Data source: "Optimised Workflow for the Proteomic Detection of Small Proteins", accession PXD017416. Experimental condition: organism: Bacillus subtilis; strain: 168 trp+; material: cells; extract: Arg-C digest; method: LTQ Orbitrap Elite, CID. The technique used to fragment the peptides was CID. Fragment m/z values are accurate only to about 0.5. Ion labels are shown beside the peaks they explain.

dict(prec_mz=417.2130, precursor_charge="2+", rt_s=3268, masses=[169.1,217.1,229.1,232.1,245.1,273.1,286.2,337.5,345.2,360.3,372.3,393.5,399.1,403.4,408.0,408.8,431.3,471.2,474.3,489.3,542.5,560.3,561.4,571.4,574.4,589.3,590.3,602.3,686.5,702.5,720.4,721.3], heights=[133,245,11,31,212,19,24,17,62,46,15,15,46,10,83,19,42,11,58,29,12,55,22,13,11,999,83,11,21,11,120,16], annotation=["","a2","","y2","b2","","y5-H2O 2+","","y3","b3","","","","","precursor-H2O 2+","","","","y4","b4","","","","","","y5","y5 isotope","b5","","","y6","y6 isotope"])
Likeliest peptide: IMDEIGR (very high)
PTMs: none | Precursor mass error: +0.2 ppm | Explained intensity: 81% | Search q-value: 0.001 | Observed mass: 832.411 Da | Peptide ends: one end was not made by the enzyme | Stretches of unproven order: G6-R7